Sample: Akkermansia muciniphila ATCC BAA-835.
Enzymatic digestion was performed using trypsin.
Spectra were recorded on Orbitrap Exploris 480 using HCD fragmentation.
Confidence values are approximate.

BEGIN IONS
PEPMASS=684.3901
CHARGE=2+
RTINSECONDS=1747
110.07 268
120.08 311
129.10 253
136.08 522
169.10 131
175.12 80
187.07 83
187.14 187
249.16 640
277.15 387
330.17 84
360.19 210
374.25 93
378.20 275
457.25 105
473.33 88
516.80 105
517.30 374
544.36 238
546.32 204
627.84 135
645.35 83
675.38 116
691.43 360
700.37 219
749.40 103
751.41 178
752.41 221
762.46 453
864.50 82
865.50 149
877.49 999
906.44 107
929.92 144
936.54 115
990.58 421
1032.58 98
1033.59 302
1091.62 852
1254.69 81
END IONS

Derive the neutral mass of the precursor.
1366.766 Da, found by subtracting 1.00728 from the m/z and multiplying the difference by 2.

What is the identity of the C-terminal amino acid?
Lysine (K)

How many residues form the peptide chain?
A total of 12 residues.

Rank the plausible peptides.
LYTIDAFAVARK (high, 99%)

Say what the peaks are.
120.08  immonium F
129.10  y1-H2O
136.08  immonium Y
187.07  internal-DA
249.16  a2
277.15  b2
330.17  internal-TID
360.19  b3-H2O
374.25  y3
378.20  b3
544.36  y5
546.32  y10²⁺
627.84  y11²⁺
675.38  precursor-H2O²⁺
691.43  y6
762.46  y7
877.49  y8
990.58  y9
1091.62  y10
1254.69  y11

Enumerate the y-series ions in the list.
y3, y5, y6, y7, y8, y9, y10 and y11.

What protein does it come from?
Pyruvate flavodoxin/ferredoxin oxidoreductase domain protein (Amuc_0799, B2UQ98), residues 553 to 564.

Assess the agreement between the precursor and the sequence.
Theoretical m/z 684.3877; mass error +3.5 ppm.

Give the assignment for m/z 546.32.
m/z 546.32 is labelled y10²⁺, which refers to the last 10 residues (TIDAFAVARK), charge 2+.